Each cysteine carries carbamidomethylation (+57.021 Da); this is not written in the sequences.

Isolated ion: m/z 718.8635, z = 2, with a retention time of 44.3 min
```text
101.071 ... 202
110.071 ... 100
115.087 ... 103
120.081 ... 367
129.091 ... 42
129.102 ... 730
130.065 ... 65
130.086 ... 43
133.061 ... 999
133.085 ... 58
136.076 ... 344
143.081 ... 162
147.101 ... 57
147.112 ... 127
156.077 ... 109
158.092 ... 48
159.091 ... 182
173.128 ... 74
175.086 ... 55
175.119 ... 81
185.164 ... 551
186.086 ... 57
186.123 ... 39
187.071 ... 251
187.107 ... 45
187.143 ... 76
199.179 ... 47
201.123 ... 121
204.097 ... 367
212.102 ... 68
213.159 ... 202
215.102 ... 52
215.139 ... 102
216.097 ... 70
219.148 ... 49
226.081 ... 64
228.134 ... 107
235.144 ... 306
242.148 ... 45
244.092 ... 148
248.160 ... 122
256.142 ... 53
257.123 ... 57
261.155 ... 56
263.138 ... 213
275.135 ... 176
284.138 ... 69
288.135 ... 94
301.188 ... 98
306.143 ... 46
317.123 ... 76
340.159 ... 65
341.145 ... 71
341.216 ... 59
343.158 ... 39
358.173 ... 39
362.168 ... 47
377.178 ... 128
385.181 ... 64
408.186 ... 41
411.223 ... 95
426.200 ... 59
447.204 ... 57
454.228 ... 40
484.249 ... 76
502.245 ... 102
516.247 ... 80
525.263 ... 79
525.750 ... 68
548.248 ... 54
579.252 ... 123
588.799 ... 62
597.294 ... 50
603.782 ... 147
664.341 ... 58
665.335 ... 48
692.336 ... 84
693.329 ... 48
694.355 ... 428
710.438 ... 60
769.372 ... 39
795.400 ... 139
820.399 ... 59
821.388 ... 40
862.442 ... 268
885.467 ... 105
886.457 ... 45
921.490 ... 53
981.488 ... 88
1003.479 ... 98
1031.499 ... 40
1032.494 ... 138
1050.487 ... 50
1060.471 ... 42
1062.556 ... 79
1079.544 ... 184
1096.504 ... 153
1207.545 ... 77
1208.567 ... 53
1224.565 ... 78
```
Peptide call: IVQDWTPWYTK (99%)
Mods: none; Chemical formula: C70H97N15O18; Intensity explained: 33%; Bond coverage: 8 of 10; Residues whose order the peaks leave open: I1-V2, P7-W8
Interpreted peaks: 101.071 [imm. Q], 129.102 [y1-H2O], 130.086 [y1-NH3], 136.076 [imm. Y], 147.112 [y1], 159.091 [imm. W], 185.164 [a2], 213.159 [b2], 248.160 [y2], 341.216 [b3], 343.158 [internal VQD], 411.223 [y3], 447.204 [internal PWY], 548.248 [internal TPWY], 603.782 [y9-H2O 2+], 694.355 [y5], 795.400 [y6], 981.488 [y7], 1096.504 [y8], 1207.545 [y9-NH3], 1224.565 [y9]

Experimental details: This sample is of Arabidopsis thaliana origin. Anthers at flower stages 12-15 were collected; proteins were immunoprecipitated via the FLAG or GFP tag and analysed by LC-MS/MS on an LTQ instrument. The protease used was trypsin. Instrument: LTQ, HCD.